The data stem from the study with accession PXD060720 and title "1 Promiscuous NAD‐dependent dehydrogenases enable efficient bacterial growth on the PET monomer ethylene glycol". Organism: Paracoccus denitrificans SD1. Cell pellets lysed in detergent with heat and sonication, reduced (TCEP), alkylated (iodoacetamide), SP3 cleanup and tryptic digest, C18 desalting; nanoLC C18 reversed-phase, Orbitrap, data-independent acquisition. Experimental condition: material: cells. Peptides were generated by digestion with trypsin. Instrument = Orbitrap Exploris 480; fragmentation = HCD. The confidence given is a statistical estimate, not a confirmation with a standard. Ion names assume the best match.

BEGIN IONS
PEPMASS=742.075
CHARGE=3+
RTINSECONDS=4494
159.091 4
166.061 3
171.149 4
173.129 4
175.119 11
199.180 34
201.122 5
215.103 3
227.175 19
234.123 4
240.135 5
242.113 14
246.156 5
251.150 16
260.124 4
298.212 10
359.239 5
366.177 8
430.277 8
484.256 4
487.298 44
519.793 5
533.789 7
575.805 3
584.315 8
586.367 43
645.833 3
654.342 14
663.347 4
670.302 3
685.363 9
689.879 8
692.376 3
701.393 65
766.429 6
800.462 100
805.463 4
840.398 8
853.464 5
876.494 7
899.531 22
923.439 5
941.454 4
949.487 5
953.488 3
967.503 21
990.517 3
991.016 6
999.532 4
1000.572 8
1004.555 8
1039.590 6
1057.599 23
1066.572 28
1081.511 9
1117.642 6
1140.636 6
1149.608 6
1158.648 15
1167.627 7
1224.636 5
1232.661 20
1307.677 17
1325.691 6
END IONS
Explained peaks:
* 175.119 = y1 +R
* 246.156 = y2 +A
* 359.239 = y3 +I
* 430.277 = y4 +A
* 487.298 = y5 +G
* 586.367 = y6 +V
* 701.393 = y7 +D
* 800.462 = y8 +V
* 899.531 = y9 +V
* 1000.572 = y10 +T
* 1057.599 = y11 +G
* 1158.648 = y12 +T
* 999.532 = y20++
* 227.175 = b2 +LI
* 298.212 = b3 +A
* 766.429 = b7
* 853.464 = b8 +S
* 967.503 = b9 +N
* 484.256 = b9++
* 1066.572 = b10 +V
* 533.789 = b10++
* 1167.627 = b11 +T
* 584.315 = b11++
* 1224.636 = b12 +G
* 1325.691 = b13 +T
* 663.347 = b13++
* 1039.590 = y11-H2O
* 1140.636 = y12-H2O
* 990.517 = y20-H2O++
* 991.016 = y20-NH3++
* 949.487 = b9-H2O
* 1149.608 = b11-H2O
* 575.805 = b11-NH3++
* 1307.677 = b13-H2O
* 654.342 = b13-H2O++
* 199.180 = a2
* 173.129 = int. VT-CO
* 201.122 = int. VT
* 215.103 = int. VD
* 242.113 = int. TGT-H2O
* 260.124 = int. TGT
Top candidate: LIAVTHMSNVTGTVVDVGAIAR
How sure: 99%
Molecular formula: C96H166N28O30S
Monoisotopic mass: 2223.2045 Da
Share of listed intensity explained: 80%
Bond coverage: 17 of 21